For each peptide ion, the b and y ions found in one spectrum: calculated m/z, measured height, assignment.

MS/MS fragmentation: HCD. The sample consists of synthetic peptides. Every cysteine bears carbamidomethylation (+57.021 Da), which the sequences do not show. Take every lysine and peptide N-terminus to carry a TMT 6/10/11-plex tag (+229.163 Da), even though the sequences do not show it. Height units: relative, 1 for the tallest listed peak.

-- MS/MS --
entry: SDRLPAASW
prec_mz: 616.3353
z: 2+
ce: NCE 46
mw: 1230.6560
m/z	RelativeIntensity	annotation
205.097	0.89	y1
292.129	0.49	y2
317.202	0.22	b1
351.211	0.08	b4^2
399.737	0.14	b5^2
432.229	1.00	b2
434.203	0.16	y4
435.256	0.16	b6^2
470.774	0.11	b7^2
514.290	0.05	b8^2
531.256	0.24	y5
588.330	0.24	b3
800.441	0.35	y7
869.504	0.08	b6
940.541	0.05	b7

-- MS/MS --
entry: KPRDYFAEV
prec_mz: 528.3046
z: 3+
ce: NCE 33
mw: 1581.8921
m/z	RelativeIntensity	annotation
118.086	0.27	y1
247.129	0.05	y2
294.218	0.11	b1^2
318.166	0.02	y3
420.795	0.02	b3^2
478.308	0.27	b4^2
559.840	0.08	b5^2
587.428	0.02	b1
633.374	0.32	b6^2
668.893	0.74	b7^2
733.414	1.00	b8^2
996.479	0.05	y8

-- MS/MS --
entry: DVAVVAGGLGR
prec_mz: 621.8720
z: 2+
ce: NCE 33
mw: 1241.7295
m/z	RelativeIntensity	annotation
175.119	0.30	y1
232.140	0.04	y2
345.197	0.71	b1
402.246	0.04	y4
444.266	0.37	b2
459.267	0.12	y5
515.303	0.42	b3
530.305	0.22	y6
614.371	0.73	b4
629.373	0.33	y7
713.440	0.43	b5
728.441	0.27	y8
784.477	0.26	b6
799.478	0.53	y9
841.498	0.14	b7
898.547	1.00	y10
1011.604	0.11	b9

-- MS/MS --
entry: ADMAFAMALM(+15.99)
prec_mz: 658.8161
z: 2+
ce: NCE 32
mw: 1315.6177
m/z	RelativeIntensity	annotation
166.053	0.47	y1
279.137	0.29	y2
350.174	0.06	y3
416.234	0.05	b2
481.215	0.03	y4
547.275	0.05	b3
618.312	0.22	b4
765.380	0.42	b5
836.417	1.00	b6
967.458	0.46	b7
1038.495	0.52	b8
1151.579	0.08	b9

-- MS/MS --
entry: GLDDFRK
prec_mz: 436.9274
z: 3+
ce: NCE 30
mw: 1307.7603
m/z	RelativeIntensity	annotation
287.192	0.01	b1
340.226	1.00	y3^2
376.276	0.07	y1
397.740	0.08	y4^2
400.276	0.02	b2
515.303	0.09	b3
630.330	0.51	b4

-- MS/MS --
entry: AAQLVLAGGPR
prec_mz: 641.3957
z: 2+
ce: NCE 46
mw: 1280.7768
m/z	RelativeIntensity	annotation
175.119	0.16	y1
229.130	0.01	y5^2
272.172	0.10	y2
301.207	0.42	b1
329.193	0.06	y3
372.244	0.35	b2
386.215	0.11	y4
457.252	0.12	y5
500.303	1.00	b3
570.336	0.10	y6
613.387	0.74	b4
669.404	0.08	y7
712.456	0.36	b5
782.488	0.07	y8
825.540	0.09	b6
896.577	0.03	b7
910.547	0.05	y9
953.598	0.01	b8
981.584	0.08	y10

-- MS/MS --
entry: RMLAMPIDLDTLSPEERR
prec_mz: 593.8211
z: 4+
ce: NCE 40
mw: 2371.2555
m/z	RelativeIntensity	annotation
166.114	0.16	y2^2
175.119	0.40	y1
193.639	0.06	b1^2
230.635	0.09	y3^2
259.160	0.05	b2^2
315.702	0.08	b3^2
331.220	0.09	y2
343.683	0.17	y5^2
351.220	0.19	b4^2
386.271	0.04	b1
387.199	0.15	y6^2
416.740	0.34	b5^2
443.741	0.05	y7^2
460.263	0.06	y3
465.267	0.29	b6^2
494.265	0.50	y8^2
517.312	0.03	b2
521.809	0.17	b7^2
551.778	0.06	y9^2
579.322	1.00	b8^2
589.305	0.03	y4
608.320	0.25	y10^2
630.396	0.06	b3
635.864	0.09	b9^2
665.833	0.22	y11^2
686.358	0.15	y5
693.378	0.56	b10^2
701.433	0.20	b4
722.376	0.12	y12^2
743.902	0.07	b11^2
770.902	0.17	y13^2
773.390	0.13	y6
832.473	0.22	b5
886.474	0.03	y7
987.522	0.04	y8
1157.637	0.06	b8
1385.748	0.03	b10